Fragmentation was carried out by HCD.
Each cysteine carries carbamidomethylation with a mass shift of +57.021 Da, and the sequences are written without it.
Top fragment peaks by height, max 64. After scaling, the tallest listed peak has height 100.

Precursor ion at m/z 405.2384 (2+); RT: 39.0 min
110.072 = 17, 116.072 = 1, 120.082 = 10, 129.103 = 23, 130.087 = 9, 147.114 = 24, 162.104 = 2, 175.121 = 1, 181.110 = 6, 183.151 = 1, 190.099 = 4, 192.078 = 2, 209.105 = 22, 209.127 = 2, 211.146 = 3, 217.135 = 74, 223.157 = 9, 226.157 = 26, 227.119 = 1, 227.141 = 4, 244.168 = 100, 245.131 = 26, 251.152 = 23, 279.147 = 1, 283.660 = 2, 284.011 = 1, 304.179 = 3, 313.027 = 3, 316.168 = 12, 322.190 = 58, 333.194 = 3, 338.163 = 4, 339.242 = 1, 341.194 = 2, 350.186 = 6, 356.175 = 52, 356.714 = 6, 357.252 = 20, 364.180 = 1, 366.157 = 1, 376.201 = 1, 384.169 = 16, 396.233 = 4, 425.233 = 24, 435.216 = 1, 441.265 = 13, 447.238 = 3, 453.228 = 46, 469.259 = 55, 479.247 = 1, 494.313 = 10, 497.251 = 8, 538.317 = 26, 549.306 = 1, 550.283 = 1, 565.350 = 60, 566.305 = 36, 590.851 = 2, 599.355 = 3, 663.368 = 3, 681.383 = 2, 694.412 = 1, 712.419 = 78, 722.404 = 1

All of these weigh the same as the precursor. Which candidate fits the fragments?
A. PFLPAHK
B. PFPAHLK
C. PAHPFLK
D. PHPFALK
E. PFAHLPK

The answer is E. Matched fragment ions of the b and y series: 6 for A, 7 for B, 5 for C, 6 for D and 13 for E.

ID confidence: 99%
Ion assignments: 110.072 Imm-H | 120.082 Imm-F | 129.103 y1-H2O | 130.087 y1-NH3 | 147.114 y1 | 181.110 internal AH-CO | 183.151 internal LP-CO | 209.105 internal AH | 211.146 internal LP | 217.135 a2 | 223.157 internal HL-CO | 226.157 y2-H2O | 227.119 b4²⁺ | 227.141 y2-NH3 | 244.168 y2 | 245.131 b2 | 251.152 internal HL | 283.660 b5²⁺ | 316.168 b3 | 322.190 internal AHL | 339.242 y3-H2O | 356.175 internal FAH | 356.714 y6²⁺ | 357.252 y3 | 396.233 parent-H2O²⁺ | 425.233 a4 | 435.216 b4-H2O | 453.228 b4 | 469.259 internal FAHL | 494.313 y4 | 565.350 y5 | 663.368 b6 | 712.419 y6